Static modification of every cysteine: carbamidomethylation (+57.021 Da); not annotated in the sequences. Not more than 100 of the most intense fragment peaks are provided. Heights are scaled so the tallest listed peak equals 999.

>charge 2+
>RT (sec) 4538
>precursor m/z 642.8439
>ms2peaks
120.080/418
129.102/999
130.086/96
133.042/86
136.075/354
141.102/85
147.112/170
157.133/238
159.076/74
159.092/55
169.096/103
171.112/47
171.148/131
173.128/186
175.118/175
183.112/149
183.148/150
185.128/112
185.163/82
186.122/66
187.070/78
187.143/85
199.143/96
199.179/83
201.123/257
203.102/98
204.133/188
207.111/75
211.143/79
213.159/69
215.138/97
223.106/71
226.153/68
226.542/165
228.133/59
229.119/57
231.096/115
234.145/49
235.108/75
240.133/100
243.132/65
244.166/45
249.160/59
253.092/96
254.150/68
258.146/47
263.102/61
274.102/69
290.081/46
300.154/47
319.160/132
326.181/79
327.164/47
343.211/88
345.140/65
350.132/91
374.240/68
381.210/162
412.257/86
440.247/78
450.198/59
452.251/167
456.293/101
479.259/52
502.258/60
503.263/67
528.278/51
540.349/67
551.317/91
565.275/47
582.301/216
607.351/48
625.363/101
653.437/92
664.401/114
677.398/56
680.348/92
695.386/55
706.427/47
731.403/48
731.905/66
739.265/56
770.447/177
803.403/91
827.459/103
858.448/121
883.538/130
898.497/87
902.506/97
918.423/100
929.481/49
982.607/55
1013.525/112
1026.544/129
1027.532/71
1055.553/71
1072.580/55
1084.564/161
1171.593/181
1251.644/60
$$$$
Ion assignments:
m/z 147.112: y1
m/z 381.210: y3
m/z 452.251: y4
m/z 551.317: y5
m/z 664.401: y6
m/z 827.459: y7
m/z 898.497: y8
m/z 1013.525: y9
m/z 1084.564: y10
m/z 1171.593: y11
m/z 201.123: b2
m/z 129.102: y1-H2O
m/z 130.086: y1-NH3
m/z 183.112: b2-H2O
m/z 254.150: b3-H2O
m/z 173.128: a2
m/z 244.166: a3
m/z 240.133: int VAS-H2O
m/z 258.146: int VAS
m/z 274.102: int SAD
m/z 345.140: int SADA
m/z 350.132: int DAY
m/z 120.080: imm. F
m/z 136.075: imm. Y
Top hit: ISADAYLVASFK [near certain, 99%]
Modifications: none
Chemical formula: C60H93N13O18
Monoisotopic mass: 1283.6762 Da
Precursor mass error: -2.3 ppm
Share of listed intensity explained: 40%
Bonds covered: 10 of 11
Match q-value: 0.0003
From protein: Nucleoside-diphosphate sugar epimerase (Ferpe_1332, H9UD16)
Position in protein: 169-180
Observed mass: 1283.673 Da
Order not shown by the fragments: S10-F11

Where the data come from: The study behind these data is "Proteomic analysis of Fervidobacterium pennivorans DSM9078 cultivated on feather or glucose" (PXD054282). Sample species: Fervidobacterium pennivorans DSM 9078. The sample: strain: DSM 9078; genome: CP003260. Proteins were proteolysed with trypsin. Spectra from Orbitrap Exploris 480.